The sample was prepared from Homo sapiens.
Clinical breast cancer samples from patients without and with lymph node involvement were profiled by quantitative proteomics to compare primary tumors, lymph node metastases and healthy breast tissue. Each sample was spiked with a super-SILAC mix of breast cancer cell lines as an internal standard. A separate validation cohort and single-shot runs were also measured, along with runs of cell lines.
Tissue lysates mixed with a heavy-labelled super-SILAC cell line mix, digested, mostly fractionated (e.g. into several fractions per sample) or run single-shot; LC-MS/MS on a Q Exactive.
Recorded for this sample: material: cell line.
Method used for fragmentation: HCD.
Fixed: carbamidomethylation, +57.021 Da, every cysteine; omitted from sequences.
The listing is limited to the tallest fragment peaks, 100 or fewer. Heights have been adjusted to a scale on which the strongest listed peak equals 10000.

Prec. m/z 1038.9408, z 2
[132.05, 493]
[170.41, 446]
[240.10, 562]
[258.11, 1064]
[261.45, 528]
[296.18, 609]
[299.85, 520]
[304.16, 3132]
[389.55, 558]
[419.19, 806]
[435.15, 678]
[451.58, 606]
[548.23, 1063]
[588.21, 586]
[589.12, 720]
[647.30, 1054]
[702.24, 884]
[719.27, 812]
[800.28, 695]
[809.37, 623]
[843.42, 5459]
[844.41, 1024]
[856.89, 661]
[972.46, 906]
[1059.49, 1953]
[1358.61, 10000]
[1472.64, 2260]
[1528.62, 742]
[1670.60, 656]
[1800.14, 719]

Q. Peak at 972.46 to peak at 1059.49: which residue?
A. Subtraction gives 87.03, which matches the residue mass of serine (S) (87.03).

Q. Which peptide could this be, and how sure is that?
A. MSEQENPDSSEPVVEDER
Posterior probability: 99%
Not ruled out: none in contention

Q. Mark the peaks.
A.
1358.61	y12
843.42	y7
304.16	y2
1472.64	y13
1059.49	y9
258.11	int(EQ)
548.23	y4
647.30	y5
972.46	y8
702.24	b6-NH3
719.27	b6
419.19	y3
240.10	int(EQ-H2O)